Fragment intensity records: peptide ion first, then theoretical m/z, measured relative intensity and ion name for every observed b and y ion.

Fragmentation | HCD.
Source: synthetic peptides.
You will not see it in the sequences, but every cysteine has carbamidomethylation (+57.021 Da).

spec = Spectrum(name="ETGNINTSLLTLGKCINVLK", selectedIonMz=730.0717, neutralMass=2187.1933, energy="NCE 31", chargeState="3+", data=[
    (147.1128,21,"y1"),
    (231.0975,15,"b2"),
    (260.1969,28,"y2"),
    (402.1619,4,"b4"),
    (466.2733,4,"y8(2+)"),
    (473.3082,9,"y4"),
    (522.8154,6,"y9(2+)"),
    (573.3392,11,"y10(2+)"),
    (629.8812,15,"y11(2+)"),
    (686.4232,4,"y12(2+)"),
    (729.9393,30,"y13(2+)"),
    (746.4229,17,"y6"),
    (780.4631,57,"y14(2+)"),
    (837.4846,100,"y15(2+)"),
    (874.5179,11,"y7"),
    (894.0266,43,"y16(2+)"),
    (931.5394,53,"y8"),
    (951.0480,4,"y17(2+)"),
    (979.5588,28,"y18(2+)"),
    (1044.6234,19,"y9"),
    (1145.6711,40,"y10"),
    (1258.7551,17,"y11"),
    (1371.8392,4,"y12")
])

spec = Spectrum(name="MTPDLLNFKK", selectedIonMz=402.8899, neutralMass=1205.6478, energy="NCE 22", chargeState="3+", data=[
    (147.1128,3,"y1"),
    (233.0954,17,"b2"),
    (381.7473,2,"y6(2+)"),
    (422.2762,1,"y3"),
    (439.2607,3,"y7(2+)"),
    (487.7871,100,"y8(2+)"),
    (536.3191,6,"y4"),
    (538.3110,20,"y9(2+)"),
    (558.2592,1,"b5"),
    (649.4032,3,"y5"),
    (762.4872,5,"y6"),
    (877.5142,5,"y7")
])

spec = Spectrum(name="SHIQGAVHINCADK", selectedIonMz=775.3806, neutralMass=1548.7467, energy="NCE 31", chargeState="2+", data=[
    (147.1128,3,"y1"),
    (225.0982,100,"b2"),
    (262.1397,5,"y2"),
    (333.1768,4,"y3"),
    (338.1823,42,"b3"),
    (415.7170,2,"b8(2+)"),
    (466.2408,9,"b4"),
    (493.2075,6,"y4"),
    (523.2623,3,"b5"),
    (529.2805,2,"b10(2+)"),
    (542.7639,1,"y10(2+)"),
    (594.2994,8,"b6"),
    (607.2504,17,"y5"),
    (609.2958,2,"b11(2+)"),
    (644.8144,2,"b12(2+)"),
    (663.3351,9,"y12(2+)"),
    (693.3679,8,"b7"),
    (702.3279,6,"b13(2+)"),
    (720.3345,11,"y6"),
    (731.8646,6,"y13(2+)"),
    (830.4268,6,"b8"),
    (857.3934,19,"y7"),
    (943.5108,4,"b9"),
    (956.4619,9,"y8"),
    (1027.4989,5,"y9"),
    (1057.5537,2,"b10"),
    (1084.5204,25,"y10"),
    (1212.5790,14,"y11"),
    (1288.6215,1,"b12"),
    (1325.6631,22,"y12"),
    (1403.6484,1,"b13")
])

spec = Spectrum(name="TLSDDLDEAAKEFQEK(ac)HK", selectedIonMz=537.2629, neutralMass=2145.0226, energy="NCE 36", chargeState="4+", data=[
    (147.1128,16,"y1"),
    (195.1115,3,"y4(3+)"),
    (215.1390,62,"b2"),
    (284.1717,40,"y2"),
    (302.1711,4,"b3"),
    (417.1980,2,"b4"),
    (419.8911,2,"y10(3+)"),
    (429.7271,4,"y6(2+)"),
    (454.2773,36,"y3"),
    (494.2484,4,"y7(2+)"),
    (532.2249,11,"b5"),
    (558.2958,34,"y8(2+)"),
    (583.3198,26,"y4"),
    (593.8144,39,"y9(2+)"),
    (629.3329,55,"y10(2+)"),
    (693.8542,45,"y11(2+)"),
    (711.3784,21,"y5"),
    (751.3677,100,"y12(2+)"),
    (807.9097,28,"y13(2+)"),
    (858.4468,50,"y6"),
    (865.4232,44,"y14(2+)"),
    (922.9367,13,"y15(2+)"),
    (966.4527,5,"y16(2+)"),
    (987.4894,60,"y7"),
    (1115.5844,26,"y8"),
    (1186.6215,15,"y9"),
    (1257.6586,7,"y10")
])

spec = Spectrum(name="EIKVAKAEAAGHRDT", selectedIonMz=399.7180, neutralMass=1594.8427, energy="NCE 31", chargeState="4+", data=[
    (120.0655,19,"y1"),
    (264.6299,38,"y4(2+)"),
    (293.1406,38,"y5(2+)"),
    (328.6592,42,"y6(2+)"),
    (352.5125,15,"y10(3+)"),
    (364.1777,81,"y7(2+)"),
    (371.2289,8,"b3"),
    (376.1915,23,"y11(3+)"),
    (391.1936,58,"y3"),
    (409.2143,31,"y12(3+)"),
    (428.6990,35,"y8(2+)"),
    (451.9126,35,"y13(3+)"),
    (464.2176,65,"y9(2+)"),
    (470.2973,4,"b4"),
    (492.9354,38,"b14(3+)"),
    (528.2525,77,"y4"),
    (541.3344,8,"b5"),
    (563.7836,38,"y11(2+)"),
    (585.2739,100,"y5"),
    (613.3178,23,"y12(2+)"),
    (656.3110,58,"y6"),
    (677.3653,8,"y13(2+)"),
    (727.3482,50,"y7"),
    (856.3907,12,"y8"),
    (927.4279,15,"y9")
])

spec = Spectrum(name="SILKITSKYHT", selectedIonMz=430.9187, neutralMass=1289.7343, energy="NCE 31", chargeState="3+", data=[
    (120.0655,44,"y1"),
    (201.1234,53,"b2"),
    (257.1244,63,"y2"),
    (420.1878,31,"y3"),
    (425.2269,11,"y7(2+)"),
    (489.2744,62,"y8(2+)"),
    (545.8164,74,"y9(2+)"),
    (548.2827,15,"y4"),
    (555.3865,11,"b5"),
    (635.3148,37,"y5"),
    (736.3624,95,"y6"),
    (849.4465,100,"y7"),
    (977.5414,13,"y8")
])